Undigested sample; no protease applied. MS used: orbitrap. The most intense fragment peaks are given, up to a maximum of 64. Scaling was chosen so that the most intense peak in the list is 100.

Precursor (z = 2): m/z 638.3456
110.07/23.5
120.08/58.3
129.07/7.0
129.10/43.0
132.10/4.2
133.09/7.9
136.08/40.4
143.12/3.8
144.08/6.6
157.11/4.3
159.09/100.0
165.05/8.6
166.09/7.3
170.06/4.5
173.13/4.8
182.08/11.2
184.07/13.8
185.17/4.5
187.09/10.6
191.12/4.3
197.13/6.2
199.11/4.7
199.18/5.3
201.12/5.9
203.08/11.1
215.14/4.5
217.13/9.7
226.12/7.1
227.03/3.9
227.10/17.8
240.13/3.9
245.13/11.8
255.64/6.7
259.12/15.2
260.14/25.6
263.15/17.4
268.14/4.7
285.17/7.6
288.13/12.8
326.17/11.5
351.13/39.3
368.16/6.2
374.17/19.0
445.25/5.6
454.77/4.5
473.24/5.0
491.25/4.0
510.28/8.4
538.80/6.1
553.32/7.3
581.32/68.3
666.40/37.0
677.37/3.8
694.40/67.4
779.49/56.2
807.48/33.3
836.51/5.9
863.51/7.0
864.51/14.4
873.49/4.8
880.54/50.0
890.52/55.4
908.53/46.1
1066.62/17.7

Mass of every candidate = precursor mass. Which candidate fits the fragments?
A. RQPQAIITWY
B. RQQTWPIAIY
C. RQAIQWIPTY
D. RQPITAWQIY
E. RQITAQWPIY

Choice A (RQPQAIITWY).

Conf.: 0.99
Interpreted peaks: immonium Y 136.08 | immonium W 159.09 | y1 182.08 | IT-H2O internal 197.13 | IT internal 215.14 | QP internal 226.12 | TW-CO internal 260.14 | b2-NH3 268.14 | b2 285.17 | TW internal 288.13 | y2 368.16 | b8++ 454.77 | b4 510.28 | b9-H2O++ 538.80 | a5 553.32 | b5 581.32 | a6 666.40 | b6-NH3 677.37 | b6 694.40 | a7 779.49 | b7 807.48 | a8 880.54 | b8-H2O 890.52 | b8 908.53